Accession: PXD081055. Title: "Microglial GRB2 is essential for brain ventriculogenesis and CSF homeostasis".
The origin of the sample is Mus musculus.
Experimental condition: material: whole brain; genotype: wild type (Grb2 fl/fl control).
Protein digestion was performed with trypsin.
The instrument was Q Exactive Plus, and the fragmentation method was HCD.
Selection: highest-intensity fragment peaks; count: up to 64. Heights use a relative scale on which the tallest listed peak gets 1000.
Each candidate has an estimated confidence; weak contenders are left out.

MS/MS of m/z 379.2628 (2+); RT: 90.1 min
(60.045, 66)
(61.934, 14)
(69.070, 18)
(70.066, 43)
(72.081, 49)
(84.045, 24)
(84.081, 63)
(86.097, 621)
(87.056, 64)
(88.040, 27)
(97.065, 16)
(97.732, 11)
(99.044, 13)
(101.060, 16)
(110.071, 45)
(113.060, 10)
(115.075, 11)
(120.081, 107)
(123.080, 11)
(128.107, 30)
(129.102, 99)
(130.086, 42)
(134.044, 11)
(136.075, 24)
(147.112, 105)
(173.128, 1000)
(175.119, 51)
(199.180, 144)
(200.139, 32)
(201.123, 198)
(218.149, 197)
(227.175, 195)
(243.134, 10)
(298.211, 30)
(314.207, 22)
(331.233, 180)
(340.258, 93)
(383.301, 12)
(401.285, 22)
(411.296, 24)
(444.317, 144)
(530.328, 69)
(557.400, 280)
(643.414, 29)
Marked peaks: 60.045 a1; 84.081 K-NH3 immonium; 86.097 L/I immonium; 129.102 y1-H2O; 130.086 y1-NH3; 147.112 y1; 173.128 a2; 199.180 int(LL-CO); 200.139 y2-H2O; 201.123 b2; 218.149 y2; 227.175 int(LL); 298.211 int(LLA); 314.207 b3; 331.233 y3; 340.258 int(LLL); 411.296 int(LLLA); 444.317 y4; 557.400 y5
First choice: SLLLLAK, 98%
Elemental formula: C36H68N8O9 | Calculated mass: 756.5109 Da | Precursor error: +0.2 ppm | Backbone bonds with an ion: 5 of 6 | Measured neutral mass: 756.511 Da